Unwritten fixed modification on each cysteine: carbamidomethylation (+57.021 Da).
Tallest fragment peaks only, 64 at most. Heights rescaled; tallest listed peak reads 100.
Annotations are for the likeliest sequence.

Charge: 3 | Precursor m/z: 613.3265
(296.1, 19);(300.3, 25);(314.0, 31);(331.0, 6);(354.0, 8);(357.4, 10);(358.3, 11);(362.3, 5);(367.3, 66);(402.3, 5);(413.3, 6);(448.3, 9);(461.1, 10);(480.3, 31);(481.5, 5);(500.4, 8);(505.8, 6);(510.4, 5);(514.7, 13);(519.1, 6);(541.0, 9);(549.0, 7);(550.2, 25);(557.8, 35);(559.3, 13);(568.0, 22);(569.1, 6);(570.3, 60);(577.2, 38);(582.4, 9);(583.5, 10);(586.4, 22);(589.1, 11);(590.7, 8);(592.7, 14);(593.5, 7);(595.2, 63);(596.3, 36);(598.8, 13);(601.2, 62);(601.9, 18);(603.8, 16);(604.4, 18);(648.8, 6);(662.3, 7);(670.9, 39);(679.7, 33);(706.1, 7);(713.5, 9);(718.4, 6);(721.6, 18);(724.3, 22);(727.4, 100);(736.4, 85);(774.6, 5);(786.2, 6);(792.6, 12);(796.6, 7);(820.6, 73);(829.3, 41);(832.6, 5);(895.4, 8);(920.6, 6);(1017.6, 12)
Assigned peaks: 367.3 (y2), 480.3 (y3), 721.6 (y5), 792.6 (y6), 920.6 (y7), 461.1 (y7++), 1017.6 (y8), 557.8 (y9++), 586.4 (y10++), 724.3 (b7), 559.3 (b11++), 679.7 (b13++), 736.4 (b14++), 829.3 (b15++), 774.6 (y6-H2O), 362.3 (b3-H2O), 402.3 (b8-H2O++), 670.9 (b13-H2O++), 727.4 (b14-H2O++), 820.6 (b15-H2O++), 481.5 (y3 isotope)
Peptide call: HEIEGTGPPQAQLLWR[+6.0201] (confidence 99%)
PTMs: a heavy SILAC label on R16; Share of listed intensity explained: 49%; Cleavages seen: 9 of 15; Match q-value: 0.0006; Protein match: Protein Niban 2 (Niban2, Q8R1F1); Organism: Mus musculus; Order not shown by the fragments: H1-T6, Q12-L13

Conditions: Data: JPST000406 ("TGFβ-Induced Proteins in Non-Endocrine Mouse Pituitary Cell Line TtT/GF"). Organism(s): Mus musculus. The sample: strain: TtT/GF; material: cultured cells; silac mix: vehicle (light) and SB431542 TGFβ receptor I inhibitor (heavy); fraction: fraction 7. Proteolytic enzyme: trypsin. Acquisition instrument: LTQ Orbitrap. Fragments were measured at unit resolution, so match them within 0.5 m/z.